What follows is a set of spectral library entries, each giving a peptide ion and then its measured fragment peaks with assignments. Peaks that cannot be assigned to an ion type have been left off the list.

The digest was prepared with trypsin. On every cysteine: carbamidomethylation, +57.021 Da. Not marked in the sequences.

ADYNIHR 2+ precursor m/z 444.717
(817.391 11.54) y6
(714.325 14.07) b6
(702.371 29.68) y5
(685.349 10.14) y5-NH3
(539.300 90.76) y4
(522.274 16.96) y4-NH3
(464.171 11.54) b4
(425.258 59.46) y3
(351.684 17.90) y5^2
(350.138 22.95) b3
(312.181 69.84) y2
(295.154 16.60) y2-NH3
(187.070 21.94) b2
(175.117 63.40) y1
(136.074 100.00) imm. Y
(110.074 23.20) imm. H
Estimated confidence: 99%